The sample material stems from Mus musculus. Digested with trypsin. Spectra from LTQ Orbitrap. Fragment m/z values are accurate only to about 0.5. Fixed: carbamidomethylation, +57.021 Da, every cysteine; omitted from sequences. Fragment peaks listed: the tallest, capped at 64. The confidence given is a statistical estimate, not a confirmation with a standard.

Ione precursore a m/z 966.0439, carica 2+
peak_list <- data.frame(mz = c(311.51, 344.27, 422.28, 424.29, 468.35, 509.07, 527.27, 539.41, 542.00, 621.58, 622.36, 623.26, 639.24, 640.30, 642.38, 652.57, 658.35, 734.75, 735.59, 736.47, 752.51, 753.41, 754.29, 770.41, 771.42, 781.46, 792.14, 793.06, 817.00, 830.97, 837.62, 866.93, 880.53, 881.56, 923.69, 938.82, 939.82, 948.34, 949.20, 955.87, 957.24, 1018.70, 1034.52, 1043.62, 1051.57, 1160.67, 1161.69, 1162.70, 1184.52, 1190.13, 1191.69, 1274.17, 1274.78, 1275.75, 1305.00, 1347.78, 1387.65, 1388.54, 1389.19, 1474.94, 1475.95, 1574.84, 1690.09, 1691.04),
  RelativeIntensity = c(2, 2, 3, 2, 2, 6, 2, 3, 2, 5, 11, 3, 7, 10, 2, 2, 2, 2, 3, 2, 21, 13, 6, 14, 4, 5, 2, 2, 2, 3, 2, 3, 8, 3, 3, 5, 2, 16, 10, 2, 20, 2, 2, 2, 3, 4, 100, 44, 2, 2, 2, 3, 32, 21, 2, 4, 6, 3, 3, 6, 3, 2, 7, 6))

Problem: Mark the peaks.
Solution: y_4 (468.35), y_5 (539.41), y_7 (781.46), y_8 (880.53), y_11 (1161.69), y_12 (1274.78), y_14 (1474.94), b_7 (770.41), b_10 (1051.57), y_15-H2O++ (793.06), b_5-NH3 (527.27), b_6-NH3 (640.30), b_7-H2O (752.51), b_15-H2O (1574.84), prec-H2O++ (957.24), b_7 isotope (771.42), y_8 isotope (881.56), y_11 isotope (1162.70), y_12 isotope (1275.75), y_14 isotope (1475.95)

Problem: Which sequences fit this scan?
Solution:
#1 QLSQSLLPAIVELAEDAK[Label:13C(6)] (prob. 99%)